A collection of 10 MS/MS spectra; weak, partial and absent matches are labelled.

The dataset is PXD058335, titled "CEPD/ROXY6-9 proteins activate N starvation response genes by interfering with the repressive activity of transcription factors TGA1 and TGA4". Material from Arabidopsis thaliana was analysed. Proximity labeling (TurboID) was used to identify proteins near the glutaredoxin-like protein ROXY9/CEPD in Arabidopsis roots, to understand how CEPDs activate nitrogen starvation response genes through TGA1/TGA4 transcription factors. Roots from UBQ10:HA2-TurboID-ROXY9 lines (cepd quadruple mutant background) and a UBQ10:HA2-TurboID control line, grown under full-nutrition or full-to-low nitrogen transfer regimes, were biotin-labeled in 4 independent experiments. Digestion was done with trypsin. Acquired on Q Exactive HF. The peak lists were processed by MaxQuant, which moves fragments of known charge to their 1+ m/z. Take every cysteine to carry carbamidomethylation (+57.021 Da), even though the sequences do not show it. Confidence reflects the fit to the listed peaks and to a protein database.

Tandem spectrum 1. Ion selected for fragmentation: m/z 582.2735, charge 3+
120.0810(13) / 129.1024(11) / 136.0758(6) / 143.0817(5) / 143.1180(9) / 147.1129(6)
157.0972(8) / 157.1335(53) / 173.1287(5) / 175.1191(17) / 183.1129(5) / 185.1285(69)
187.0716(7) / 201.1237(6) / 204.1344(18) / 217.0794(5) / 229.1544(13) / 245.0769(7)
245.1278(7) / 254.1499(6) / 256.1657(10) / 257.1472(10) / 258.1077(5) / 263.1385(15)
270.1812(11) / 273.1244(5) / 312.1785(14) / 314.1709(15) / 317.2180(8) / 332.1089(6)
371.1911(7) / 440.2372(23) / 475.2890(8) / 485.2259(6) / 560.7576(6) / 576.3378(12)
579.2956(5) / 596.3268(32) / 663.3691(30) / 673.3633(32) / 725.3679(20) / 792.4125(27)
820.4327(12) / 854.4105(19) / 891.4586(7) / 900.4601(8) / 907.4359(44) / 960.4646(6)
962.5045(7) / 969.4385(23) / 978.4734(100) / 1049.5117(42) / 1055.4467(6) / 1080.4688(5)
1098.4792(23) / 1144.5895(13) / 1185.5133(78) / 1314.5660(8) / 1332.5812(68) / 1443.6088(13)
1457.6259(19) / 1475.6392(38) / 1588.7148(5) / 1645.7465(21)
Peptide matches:
* VGIE[Methyl]FSEDEEGVQHR	0.90
Annotated peaks:
120.0810(13) immonium F / 129.1024(11) a2 / 136.0758(6) none / 143.0817(5) none / 143.1180(9) none / 147.1129(6) none
157.0972(8) b2 / 157.1335(53) none / 173.1287(5) none / 175.1191(17) y1 / 183.1129(5) none / 185.1285(69) none
187.0716(7) int EG / 201.1237(6) none / 204.1344(18) none / 217.0794(5) none / 229.1544(13) int IE[Methyl]-CO / 245.0769(7) int ED
245.1278(7) none / 254.1499(6) none / 256.1657(10) none / 257.1472(10) int IE[Methyl] / 258.1077(5) none / 263.1385(15) none
270.1812(11) b3 / 273.1244(5) none / 312.1785(14) y2 / 314.1709(15) int GIE[Methyl] / 317.2180(8) none / 332.1089(6) int SED
371.1911(7) none / 440.2372(23) y3 / 475.2890(8) none / 485.2259(6) y8(2+) / 560.7576(6) none / 576.3378(12) none
579.2956(5) y5-NH3 / 596.3268(32) y5 / 663.3691(30) none / 673.3633(32) none / 725.3679(20) y6 / 792.4125(27) none
820.4327(12) none / 854.4105(19) y7 / 891.4586(7) none / 900.4601(8) none / 907.4359(44) none / 960.4646(6) none
962.5045(7) none / 969.4385(23) y8 / 978.4734(100) none / 1049.5117(42) none / 1055.4467(6) none / 1080.4688(5) y9-H2O
1098.4792(23) y9 / 1144.5895(13) none / 1185.5133(78) y10 / 1314.5660(8) y11-H2O / 1332.5812(68) y11 / 1443.6088(13) none
1457.6259(19) y12-H2O / 1475.6392(38) y12 / 1588.7148(5) y13 / 1645.7465(21) y14

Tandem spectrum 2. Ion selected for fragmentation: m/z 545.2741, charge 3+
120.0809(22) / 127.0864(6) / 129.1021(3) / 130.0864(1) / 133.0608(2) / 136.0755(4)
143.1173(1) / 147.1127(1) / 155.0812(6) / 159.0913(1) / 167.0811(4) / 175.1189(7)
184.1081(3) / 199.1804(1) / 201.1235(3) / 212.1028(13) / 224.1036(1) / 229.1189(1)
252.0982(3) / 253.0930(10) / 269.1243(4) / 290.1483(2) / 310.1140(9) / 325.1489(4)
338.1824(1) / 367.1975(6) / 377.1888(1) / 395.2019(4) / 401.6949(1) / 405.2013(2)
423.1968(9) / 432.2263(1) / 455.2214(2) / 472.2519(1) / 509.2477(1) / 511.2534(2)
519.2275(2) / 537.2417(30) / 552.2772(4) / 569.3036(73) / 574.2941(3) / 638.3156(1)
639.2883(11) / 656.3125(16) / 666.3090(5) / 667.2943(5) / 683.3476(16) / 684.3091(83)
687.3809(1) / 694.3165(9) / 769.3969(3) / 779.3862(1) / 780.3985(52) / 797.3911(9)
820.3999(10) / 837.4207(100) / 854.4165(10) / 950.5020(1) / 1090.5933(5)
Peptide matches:
* DHGINFIGPNPD[Dehydrated]SIR	0.75
* DHGINFIGPNPDS[Dehydrated]IR	0.10
Same sequence; the site is what is uncertain.
Annotated peaks under the best match:
120.0809(22) immonium F / 127.0864(6) int GP-CO / 129.1021(3) none / 130.0864(1) none / 133.0608(2) none / 136.0755(4) none
143.1173(1) none / 147.1127(1) none / 155.0812(6) int GP / 159.0913(1) none / 167.0811(4) none / 175.1189(7) y1
184.1081(3) none / 199.1804(1) none / 201.1235(3) int SI / 212.1028(13) b4(2+) / 224.1036(1) none / 229.1189(1) none
252.0982(3) none / 253.0930(10) b2 / 269.1243(4) b5(2+) / 290.1483(2) none / 310.1140(9) b3 / 325.1489(4) none
338.1824(1) none / 367.1975(6) none / 377.1888(1) none / 395.2019(4) a4 / 401.6949(1) none / 405.2013(2) none
423.1968(9) b4 / 432.2263(1) int GINF / 455.2214(2) y4-NH3 / 472.2519(1) y4 / 509.2477(1) a5 / 511.2534(2) none
519.2275(2) b5-H2O / 537.2417(30) b5 / 552.2772(4) y5-NH3 / 569.3036(73) y5 / 574.2941(3) none / 638.3156(1) none
639.2883(11) none / 656.3125(16) a6 / 666.3090(5) none / 667.2943(5) none / 683.3476(16) y6 / 684.3091(83) b6
687.3809(1) none / 694.3165(9) none / 769.3969(3) a7 / 779.3862(1) b7-H2O / 780.3985(52) y7 / 797.3911(9) b7
820.3999(10) y8-NH3 / 837.4207(100) y8 / 854.4165(10) b8 / 950.5020(1) y9 / 1090.5933(5) none

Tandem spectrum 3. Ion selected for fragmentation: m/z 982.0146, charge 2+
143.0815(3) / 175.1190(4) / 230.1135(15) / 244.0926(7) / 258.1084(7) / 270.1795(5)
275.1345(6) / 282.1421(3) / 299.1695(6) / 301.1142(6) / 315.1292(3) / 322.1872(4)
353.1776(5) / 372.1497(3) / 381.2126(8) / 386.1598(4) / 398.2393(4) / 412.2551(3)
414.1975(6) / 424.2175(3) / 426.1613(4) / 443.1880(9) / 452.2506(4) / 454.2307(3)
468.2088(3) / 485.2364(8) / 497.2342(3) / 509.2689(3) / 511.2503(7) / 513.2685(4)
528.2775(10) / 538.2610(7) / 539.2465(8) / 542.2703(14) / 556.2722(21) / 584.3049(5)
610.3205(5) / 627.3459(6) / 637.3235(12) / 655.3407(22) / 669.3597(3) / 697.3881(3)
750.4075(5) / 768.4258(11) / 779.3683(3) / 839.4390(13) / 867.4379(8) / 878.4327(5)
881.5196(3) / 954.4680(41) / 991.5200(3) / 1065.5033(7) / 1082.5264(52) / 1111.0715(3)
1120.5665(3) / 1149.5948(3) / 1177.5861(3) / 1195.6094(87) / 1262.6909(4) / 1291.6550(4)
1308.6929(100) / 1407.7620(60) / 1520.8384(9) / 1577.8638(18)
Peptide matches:
* AADQGLVILQS[Formyl]PTVGYFR	0.80
* AADQGLVILQSPT[Formyl]VGYFR	0.05
Same sequence; the site is what is uncertain.
Annotated peaks under the best match:
143.0815(3) b2 / 175.1190(4) y1 / 230.1135(15) a3 / 244.0926(7) int DQ / 258.1084(7) b3 / 270.1795(5) int GLV
275.1345(6) none / 282.1421(3) none / 299.1695(6) int QGL / 301.1142(6) int DQG / 315.1292(3) int ADQ / 322.1872(4) y2
353.1776(5) none / 372.1497(3) int ADQG / 381.2126(8) none / 386.1598(4) none / 398.2393(4) int QGLV / 412.2551(3) none
414.1975(6) int DQGL / 424.2175(3) none / 426.1613(4) b5-NH3 / 443.1880(9) b5 / 452.2506(4) none / 454.2307(3) int LQS[Formyl]P
468.2088(3) none / 485.2364(8) none / 497.2342(3) none / 509.2689(3) none / 511.2503(7) none / 513.2685(4) none
528.2775(10) a6 / 538.2610(7) b6-H2O / 539.2465(8) b6-NH3 / 542.2703(14) y4 / 556.2722(21) b6 / 584.3049(5) none
610.3205(5) none / 627.3459(6) a7 / 637.3235(12) b7-H2O / 655.3407(22) b7 / 669.3597(3) none / 697.3881(3) none
750.4075(5) b8-H2O / 768.4258(11) b8 / 779.3683(3) none / 839.4390(13) y7 / 867.4379(8) none / 878.4327(5) none
881.5196(3) none / 954.4680(41) y8 / 991.5200(3) none / 1065.5033(7) y9-NH3 / 1082.5264(52) y9 / 1111.0715(3) none
1120.5665(3) none / 1149.5948(3) none / 1177.5861(3) none / 1195.6094(87) y10 / 1262.6909(4) none / 1291.6550(4) none
1308.6929(100) y11 / 1407.7620(60) y12 / 1520.8384(9) y13 / 1577.8638(18) y14

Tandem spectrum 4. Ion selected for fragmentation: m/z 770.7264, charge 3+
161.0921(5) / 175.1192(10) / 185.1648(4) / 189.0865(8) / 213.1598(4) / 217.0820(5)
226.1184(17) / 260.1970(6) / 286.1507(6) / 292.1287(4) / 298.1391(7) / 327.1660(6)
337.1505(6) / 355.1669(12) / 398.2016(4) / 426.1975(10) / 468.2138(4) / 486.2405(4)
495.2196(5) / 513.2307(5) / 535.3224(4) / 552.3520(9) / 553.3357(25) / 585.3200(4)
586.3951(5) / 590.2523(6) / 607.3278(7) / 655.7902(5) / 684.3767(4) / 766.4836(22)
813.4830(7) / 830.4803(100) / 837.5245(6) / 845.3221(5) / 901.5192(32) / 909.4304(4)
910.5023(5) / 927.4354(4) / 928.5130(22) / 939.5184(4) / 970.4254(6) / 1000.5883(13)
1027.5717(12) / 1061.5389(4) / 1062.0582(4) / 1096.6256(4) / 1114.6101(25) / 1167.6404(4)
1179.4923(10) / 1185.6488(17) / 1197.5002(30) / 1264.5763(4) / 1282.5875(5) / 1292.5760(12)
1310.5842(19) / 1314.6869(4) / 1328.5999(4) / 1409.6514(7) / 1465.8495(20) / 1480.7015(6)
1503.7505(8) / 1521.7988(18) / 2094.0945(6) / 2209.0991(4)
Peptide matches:
* TSS[Formyl]ETSSHPPGTIVAPM[Oxidation]AGLVVK	0.25
Annotated peaks:
161.0921(5) a2 / 175.1192(10) none / 185.1648(4) int IV-CO / 189.0865(8) b2 / 213.1598(4) int IV / 217.0820(5) none
226.1184(17) none / 260.1970(6) none / 286.1507(6) none / 292.1287(4) none / 298.1391(7) none / 327.1660(6) none
337.1505(6) none / 355.1669(12) none / 398.2016(4) none / 426.1975(10) none / 468.2138(4) none / 486.2405(4) int PM[Oxidation]AGL
495.2196(5) none / 513.2307(5) none / 535.3224(4) none / 552.3520(9) none / 553.3357(25) none / 585.3200(4) none
586.3951(5) y6 / 590.2523(6) b12-H2O(2+) / 607.3278(7) none / 655.7902(5) b13(2+) / 684.3767(4) none / 766.4836(22) y8-CH4SO
813.4830(7) none / 830.4803(100) y8 / 837.5245(6) none / 845.3221(5) b8 / 901.5192(32) y9 / 909.4304(4) none
910.5023(5) none / 927.4354(4) none / 928.5130(22) none / 939.5184(4) y19(2+) / 970.4254(6) none / 1000.5883(13) y10
1027.5717(12) none / 1061.5389(4) y21(2+) / 1062.0582(4) none / 1096.6256(4) y11-NH3 / 1114.6101(25) none / 1167.6404(4) none
1179.4923(10) b12-H2O / 1185.6488(17) none / 1197.5002(30) b12 / 1264.5763(4) none / 1282.5875(5) a13 / 1292.5760(12) b13-H2O
1310.5842(19) b13 / 1314.6869(4) none / 1328.5999(4) none / 1409.6514(7) b14 / 1465.8495(20) y15 / 1480.7015(6) b15
1503.7505(8) none / 1521.7988(18) none / 2094.0945(6) none / 2209.0991(4) y22

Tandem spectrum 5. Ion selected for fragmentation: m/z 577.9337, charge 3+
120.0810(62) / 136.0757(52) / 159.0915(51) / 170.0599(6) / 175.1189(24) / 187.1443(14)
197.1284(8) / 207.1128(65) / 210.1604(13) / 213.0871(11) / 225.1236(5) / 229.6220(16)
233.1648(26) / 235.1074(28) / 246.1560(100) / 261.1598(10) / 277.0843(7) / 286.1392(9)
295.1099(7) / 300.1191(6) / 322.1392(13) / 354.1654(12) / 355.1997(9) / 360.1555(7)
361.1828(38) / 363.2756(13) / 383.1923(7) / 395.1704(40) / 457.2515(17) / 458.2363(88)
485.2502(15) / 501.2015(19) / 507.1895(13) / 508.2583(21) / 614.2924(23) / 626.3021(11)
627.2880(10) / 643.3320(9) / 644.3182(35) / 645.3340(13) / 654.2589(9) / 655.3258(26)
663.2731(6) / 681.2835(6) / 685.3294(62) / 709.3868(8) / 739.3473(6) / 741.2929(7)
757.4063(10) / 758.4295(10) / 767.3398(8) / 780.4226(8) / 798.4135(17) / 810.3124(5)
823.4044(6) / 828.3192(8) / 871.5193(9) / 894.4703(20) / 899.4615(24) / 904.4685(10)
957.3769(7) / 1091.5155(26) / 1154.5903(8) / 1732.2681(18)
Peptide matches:
* AYSPDFM[Oxidation]FIWPN[Deamidated]AR	0.99
Annotated peaks:
120.0810(62) immonium F / 136.0757(52) immonium Y / 159.0915(51) immonium W / 170.0599(6) none / 175.1189(24) y1 / 187.1443(14) none
197.1284(8) none / 207.1128(65) a2 / 210.1604(13) none / 213.0871(11) int PD / 225.1236(5) none / 229.6220(16) y4(2+)
233.1648(26) int FI-CO / 235.1074(28) b2 / 246.1560(100) y2 / 261.1598(10) int FI / 277.0843(7) none / 286.1392(9) none
295.1099(7) int FM[Oxidation] / 300.1191(6) int SPD / 322.1392(13) b3 / 354.1654(12) none / 355.1997(9) none / 360.1555(7) int PDF
361.1828(38) y3 / 363.2756(13) none / 383.1923(7) none / 395.1704(40) none / 457.2515(17) none / 458.2363(88) y4
485.2502(15) none / 501.2015(19) none / 507.1895(13) int PDFM[Oxidation] / 508.2583(21) none / 614.2924(23) none / 626.3021(11) none
627.2880(10) y5-NH3 / 643.3320(9) none / 644.3182(35) y5 / 645.3340(13) none / 654.2589(9) int PDFM[Oxidation]F / 655.3258(26) none
663.2731(6) b6-H2O / 681.2835(6) b6 / 685.3294(62) none / 709.3868(8) none / 739.3473(6) none / 741.2929(7) none
757.4063(10) y6 / 758.4295(10) none / 767.3398(8) int PDFM[Oxidation]FI / 780.4226(8) none / 798.4135(17) none / 810.3124(5) b7-H2O
823.4044(6) none / 828.3192(8) b7 / 871.5193(9) none / 894.4703(20) none / 899.4615(24) none / 904.4685(10) y7
957.3769(7) b8-H2O / 1091.5155(26) none / 1154.5903(8) none / 1732.2681(18) none

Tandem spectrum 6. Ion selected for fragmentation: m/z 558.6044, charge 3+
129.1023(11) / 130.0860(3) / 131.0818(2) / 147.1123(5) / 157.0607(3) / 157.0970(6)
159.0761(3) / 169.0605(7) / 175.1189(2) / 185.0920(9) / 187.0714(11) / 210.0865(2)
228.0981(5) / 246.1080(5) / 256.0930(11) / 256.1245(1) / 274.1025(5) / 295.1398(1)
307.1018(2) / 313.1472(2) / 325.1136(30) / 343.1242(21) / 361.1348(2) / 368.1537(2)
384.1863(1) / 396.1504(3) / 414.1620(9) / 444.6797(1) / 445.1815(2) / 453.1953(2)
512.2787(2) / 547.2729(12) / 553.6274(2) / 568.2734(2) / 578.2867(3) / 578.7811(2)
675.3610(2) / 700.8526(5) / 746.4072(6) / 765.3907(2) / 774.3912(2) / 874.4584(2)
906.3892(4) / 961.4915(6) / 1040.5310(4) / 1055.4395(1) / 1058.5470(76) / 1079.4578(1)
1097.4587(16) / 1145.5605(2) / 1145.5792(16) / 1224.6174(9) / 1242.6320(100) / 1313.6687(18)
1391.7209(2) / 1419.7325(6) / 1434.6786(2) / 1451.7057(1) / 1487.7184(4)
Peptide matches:
* [Formyl]-SASSAPSPSQAKPSSEK	0.75
* S[Formyl]ASSAPSPSQAKPSSEK	0.10
Same sequence; the site is what is uncertain.
Annotated peaks under the best match:
129.1023(11) y1-H2O / 130.0860(3) y1-NH3 / 131.0818(2) none / 147.1123(5) y1 / 157.0607(3) none / 157.0970(6) int PS-CO
159.0761(3) a2 / 169.0605(7) b2-H2O / 175.1189(2) none / 185.0920(9) int PS / 187.0714(11) b2 / 210.0865(2) none
228.0981(5) none / 246.1080(5) a3 / 256.0930(11) b3-H2O / 256.1245(1) none / 274.1025(5) b3 / 295.1398(1) none
307.1018(2) none / 313.1472(2) none / 325.1136(30) none / 343.1242(21) b4-H2O / 361.1348(2) b4 / 368.1537(2) none
384.1863(1) int PSQA / 396.1504(3) none / 414.1620(9) b5-H2O / 444.6797(1) none / 445.1815(2) none / 453.1953(2) none
512.2787(2) int PSQAK / 547.2729(12) y5 / 553.6274(2) none / 568.2734(2) int PSPSQA / 578.2867(3) none / 578.7811(2) none
675.3610(2) y6 / 700.8526(5) y14(2+) / 746.4072(6) y7 / 765.3907(2) none / 774.3912(2) none / 874.4584(2) y8
906.3892(4) none / 961.4915(6) y9 / 1040.5310(4) y10-H2O / 1055.4395(1) none / 1058.5470(76) y10 / 1079.4578(1) none
1097.4587(16) none / 1145.5605(2) none / 1145.5792(16) y11 / 1224.6174(9) y12-H2O / 1242.6320(100) y12 / 1313.6687(18) y13
1391.7209(2) none / 1419.7325(6) none / 1434.6786(2) none / 1451.7057(1) none / 1487.7184(4) y15

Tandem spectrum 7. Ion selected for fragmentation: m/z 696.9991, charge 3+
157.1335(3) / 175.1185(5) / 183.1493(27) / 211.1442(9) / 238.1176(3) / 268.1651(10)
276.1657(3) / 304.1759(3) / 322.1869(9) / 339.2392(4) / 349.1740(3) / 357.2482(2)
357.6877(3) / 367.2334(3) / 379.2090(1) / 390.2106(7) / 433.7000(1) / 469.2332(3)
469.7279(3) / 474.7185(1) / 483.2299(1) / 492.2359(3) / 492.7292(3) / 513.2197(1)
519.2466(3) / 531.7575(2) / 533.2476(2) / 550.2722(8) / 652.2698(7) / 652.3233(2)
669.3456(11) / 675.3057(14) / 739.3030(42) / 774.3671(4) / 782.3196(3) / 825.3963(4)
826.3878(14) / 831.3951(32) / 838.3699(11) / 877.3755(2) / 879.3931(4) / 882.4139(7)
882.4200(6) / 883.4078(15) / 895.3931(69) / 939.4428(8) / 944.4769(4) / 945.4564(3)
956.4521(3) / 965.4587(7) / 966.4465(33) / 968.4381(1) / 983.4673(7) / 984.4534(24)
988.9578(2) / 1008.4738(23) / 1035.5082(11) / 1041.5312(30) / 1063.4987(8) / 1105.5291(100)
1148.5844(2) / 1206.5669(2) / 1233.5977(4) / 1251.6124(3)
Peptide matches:
* AIHGGNFQ[Deamidated]GTPIGVSM[Oxidation]DNTR	0.75
* AIHGGNFQGTPIGVSM[Oxidation]DNTR as its M+1 isotope	0.20
A deamidated peptide is hard to tell from a heavier isotope of the unmodified one.
Annotated peaks under the best match:
157.1335(3) a2 / 175.1185(5) y1 / 183.1493(27) int PI-CO / 211.1442(9) int PI / 238.1176(3) none / 268.1651(10) int PIG
276.1657(3) y2 / 304.1759(3) b3-H2O / 322.1869(9) b3 / 339.2392(4) none / 349.1740(3) b7(2+) / 357.2482(2) none
357.6877(3) none / 367.2334(3) int PIGV / 379.2090(1) b4 / 390.2106(7) y3 / 433.7000(1) none / 469.2332(3) none
469.7279(3) none / 474.7185(1) none / 483.2299(1) none / 492.2359(3) none / 492.7292(3) b10(2+) / 513.2197(1) none
519.2466(3) none / 531.7575(2) none / 533.2476(2) b6-NH3 / 550.2722(8) b6 / 652.2698(7) y5 / 652.3233(2) none
669.3456(11) none / 675.3057(14) y6-CH4SO / 739.3030(42) y6 / 774.3671(4) none / 782.3196(3) none / 825.3963(4) none
826.3878(14) b8 / 831.3951(32) y8-CH4SO / 838.3699(11) y7 / 877.3755(2) y8-H2O / 879.3931(4) none / 882.4139(7) none
882.4200(6) none / 883.4078(15) b9 / 895.3931(69) y8 / 939.4428(8) none / 944.4769(4) y9-CH4SO / 945.4564(3) none
956.4521(3) a10 / 965.4587(7) none / 966.4465(33) b10-H2O / 968.4381(1) none / 983.4673(7) none / 984.4534(24) b10
988.9578(2) none / 1008.4738(23) y9 / 1035.5082(11) none / 1041.5312(30) y10-CH4SO / 1063.4987(8) b11-H2O / 1105.5291(100) y10
1148.5844(2) none / 1206.5669(2) y11 / 1233.5977(4) b13-H2O / 1251.6124(3) b13

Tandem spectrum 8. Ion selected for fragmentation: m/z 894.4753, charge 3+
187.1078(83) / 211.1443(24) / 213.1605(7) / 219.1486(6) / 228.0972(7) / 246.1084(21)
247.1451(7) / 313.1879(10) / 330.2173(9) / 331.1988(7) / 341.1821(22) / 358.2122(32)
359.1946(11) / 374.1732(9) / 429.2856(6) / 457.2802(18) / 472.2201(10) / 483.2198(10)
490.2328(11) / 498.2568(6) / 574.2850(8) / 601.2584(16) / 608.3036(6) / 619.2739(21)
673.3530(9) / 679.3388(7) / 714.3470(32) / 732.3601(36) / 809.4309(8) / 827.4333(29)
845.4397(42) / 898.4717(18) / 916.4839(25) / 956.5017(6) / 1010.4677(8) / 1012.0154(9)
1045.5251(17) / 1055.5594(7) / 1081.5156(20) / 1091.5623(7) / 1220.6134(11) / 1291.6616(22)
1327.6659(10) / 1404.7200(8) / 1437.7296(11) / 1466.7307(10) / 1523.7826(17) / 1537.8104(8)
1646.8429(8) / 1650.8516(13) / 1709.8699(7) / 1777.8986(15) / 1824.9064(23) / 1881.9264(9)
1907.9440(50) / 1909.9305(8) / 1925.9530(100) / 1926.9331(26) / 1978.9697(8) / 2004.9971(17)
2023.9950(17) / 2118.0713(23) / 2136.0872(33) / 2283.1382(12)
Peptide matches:
* SGTIMELLAED[Dehydrated]GKPVSVDTPLFVIAP	0.80
* SGTIMELLAEDGKPVSVD[Dehydrated]TPLFVIAP	0.05
Same sequence; the site is what is uncertain.
Annotated peaks under the best match:
187.1078(83) y2 / 211.1443(24) int PL / 213.1605(7) int VI / 219.1486(6) int FV-CO / 228.0972(7) b3-H2O / 246.1084(21) b3
247.1451(7) int FV / 313.1879(10) none / 330.2173(9) none / 331.1988(7) a4 / 341.1821(22) b4-H2O / 358.2122(32) int PLF
359.1946(11) b4 / 374.1732(9) int IME / 429.2856(6) none / 457.2802(18) int PLFV / 472.2201(10) b5-H2O / 483.2198(10) none
490.2328(11) b5 / 498.2568(6) int PVSVD / 574.2850(8) none / 601.2584(16) b6-H2O / 608.3036(6) none / 619.2739(21) b6
673.3530(9) none / 679.3388(7) none / 714.3470(32) b7-H2O / 732.3601(36) b7 / 809.4309(8) none / 827.4333(29) b8-H2O
845.4397(42) b8 / 898.4717(18) b9-H2O / 916.4839(25) b9 / 956.5017(6) none / 1010.4677(8) none / 1012.0154(9) b20(2+)
1045.5251(17) b10 / 1055.5594(7) none / 1081.5156(20) none / 1091.5623(7) none / 1220.6134(11) none / 1291.6616(22) none
1327.6659(10) b13 / 1404.7200(8) none / 1437.7296(11) none / 1466.7307(10) none / 1523.7826(17) b15 / 1537.8104(8) none
1646.8429(8) none / 1650.8516(13) none / 1709.8699(7) b17 / 1777.8986(15) none / 1824.9064(23) b18 / 1881.9264(9) none
1907.9440(50) b19-H2O / 1909.9305(8) none / 1925.9530(100) b19 / 1926.9331(26) none / 1978.9697(8) none / 2004.9971(17) b20-H2O
2023.9950(17) none / 2118.0713(23) b21-H2O / 2136.0872(33) b21 / 2283.1382(12) b22

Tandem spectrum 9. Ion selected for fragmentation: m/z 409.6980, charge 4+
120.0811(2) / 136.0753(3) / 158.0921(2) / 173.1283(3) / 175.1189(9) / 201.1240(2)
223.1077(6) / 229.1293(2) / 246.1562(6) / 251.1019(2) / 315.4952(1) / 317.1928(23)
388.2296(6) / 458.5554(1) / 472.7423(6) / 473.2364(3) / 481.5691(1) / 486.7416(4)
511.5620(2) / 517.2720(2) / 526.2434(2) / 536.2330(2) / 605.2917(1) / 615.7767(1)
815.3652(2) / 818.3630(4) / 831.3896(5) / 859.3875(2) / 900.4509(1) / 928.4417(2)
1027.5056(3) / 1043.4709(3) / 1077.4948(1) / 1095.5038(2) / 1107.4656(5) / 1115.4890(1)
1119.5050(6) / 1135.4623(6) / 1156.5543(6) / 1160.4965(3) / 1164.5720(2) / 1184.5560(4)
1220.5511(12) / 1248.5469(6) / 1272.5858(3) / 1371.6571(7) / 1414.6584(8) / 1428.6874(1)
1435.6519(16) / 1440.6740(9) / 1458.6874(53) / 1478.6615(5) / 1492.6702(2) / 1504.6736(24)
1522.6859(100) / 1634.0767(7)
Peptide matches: unidentified

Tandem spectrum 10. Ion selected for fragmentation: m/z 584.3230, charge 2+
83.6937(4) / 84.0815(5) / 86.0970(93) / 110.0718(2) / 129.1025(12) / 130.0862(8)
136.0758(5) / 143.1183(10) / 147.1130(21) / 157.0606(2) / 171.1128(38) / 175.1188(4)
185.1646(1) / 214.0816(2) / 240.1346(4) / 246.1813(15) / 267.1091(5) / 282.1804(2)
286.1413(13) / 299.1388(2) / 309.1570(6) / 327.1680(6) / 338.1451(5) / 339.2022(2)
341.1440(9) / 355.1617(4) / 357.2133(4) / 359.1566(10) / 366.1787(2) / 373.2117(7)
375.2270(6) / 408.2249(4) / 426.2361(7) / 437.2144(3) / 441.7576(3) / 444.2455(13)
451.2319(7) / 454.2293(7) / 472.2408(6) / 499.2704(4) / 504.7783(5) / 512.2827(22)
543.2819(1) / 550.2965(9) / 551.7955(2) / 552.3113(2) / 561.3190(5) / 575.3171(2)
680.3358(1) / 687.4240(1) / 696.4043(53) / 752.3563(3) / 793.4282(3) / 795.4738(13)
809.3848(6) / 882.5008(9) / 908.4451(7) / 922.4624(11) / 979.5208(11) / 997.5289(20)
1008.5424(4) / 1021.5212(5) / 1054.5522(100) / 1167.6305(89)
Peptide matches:
* IGS[Formyl]SVIAHEVK	0.90
Annotated peaks:
83.6937(4) none / 84.0815(5) immonium K-NH3 / 86.0970(93) immonium L/I / 110.0718(2) immonium H / 129.1025(12) y1-H2O / 130.0862(8) y1-NH3
136.0758(5) none / 143.1183(10) a2 / 147.1130(21) y1 / 157.0606(2) none / 171.1128(38) b2 / 175.1188(4) none
185.1646(1) none / 214.0816(2) none / 240.1346(4) none / 246.1813(15) y2 / 267.1091(5) int HE / 282.1804(2) none
286.1413(13) b3 / 299.1388(2) none / 309.1570(6) none / 327.1680(6) none / 338.1451(5) int AHE / 339.2022(2) none
341.1440(9) none / 355.1617(4) b4-H2O / 357.2133(4) y3-H2O / 359.1566(10) int GS[Formyl]SV / 366.1787(2) int HEV / 373.2117(7) none
375.2270(6) y3 / 408.2249(4) none / 426.2361(7) none / 437.2144(3) int AHEV / 441.7576(3) y8(2+) / 444.2455(13) a5
451.2319(7) int IAHE / 454.2293(7) b5-H2O / 472.2408(6) b5 / 499.2704(4) y9(2+) / 504.7783(5) none / 512.2827(22) y4
543.2819(1) none / 550.2965(9) none / 551.7955(2) none / 552.3113(2) none / 561.3190(5) none / 575.3171(2) precursor-H2O(2+)
680.3358(1) none / 687.4240(1) none / 696.4043(53) y6 / 752.3563(3) none / 793.4282(3) b8 / 795.4738(13) y7
809.3848(6) none / 882.5008(9) y8 / 908.4451(7) none / 922.4624(11) b9 / 979.5208(11) y9-H2O / 997.5289(20) y9
1008.5424(4) none / 1021.5212(5) none / 1054.5522(100) y10 / 1167.6305(89) precursor